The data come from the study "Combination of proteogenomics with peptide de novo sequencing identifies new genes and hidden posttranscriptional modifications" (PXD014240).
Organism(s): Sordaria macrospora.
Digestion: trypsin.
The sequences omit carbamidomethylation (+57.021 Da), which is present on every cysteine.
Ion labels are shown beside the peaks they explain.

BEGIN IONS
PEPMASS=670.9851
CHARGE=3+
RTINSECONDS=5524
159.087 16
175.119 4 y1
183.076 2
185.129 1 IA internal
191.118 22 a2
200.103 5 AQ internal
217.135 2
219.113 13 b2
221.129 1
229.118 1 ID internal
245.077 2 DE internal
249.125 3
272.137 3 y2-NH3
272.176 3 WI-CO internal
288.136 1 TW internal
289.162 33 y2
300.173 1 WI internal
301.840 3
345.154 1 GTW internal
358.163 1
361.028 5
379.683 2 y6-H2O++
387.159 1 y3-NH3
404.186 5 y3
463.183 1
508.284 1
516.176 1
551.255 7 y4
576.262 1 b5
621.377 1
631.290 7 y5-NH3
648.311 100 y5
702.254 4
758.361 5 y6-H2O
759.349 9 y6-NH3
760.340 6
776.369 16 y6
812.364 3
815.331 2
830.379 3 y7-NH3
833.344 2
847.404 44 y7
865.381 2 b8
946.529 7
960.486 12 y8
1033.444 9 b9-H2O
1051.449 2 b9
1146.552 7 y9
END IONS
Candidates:
1) AFIDEMGTWIAQPFDNR (0.99)
Formula: C91H131N23O27S; Intensity explained: 84%; Backbone bonds with an ion: 11 of 16; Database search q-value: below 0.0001; From protein: FAD-binding domain-containing protein (SMACR_06900, A0A8S8ZUA5); Position in protein: 475-491; Organism: Sordaria macrospora; Measured neutral mass: 2009.933 Da; Order taken from the database: A1-F2, I3-E5, M6-T8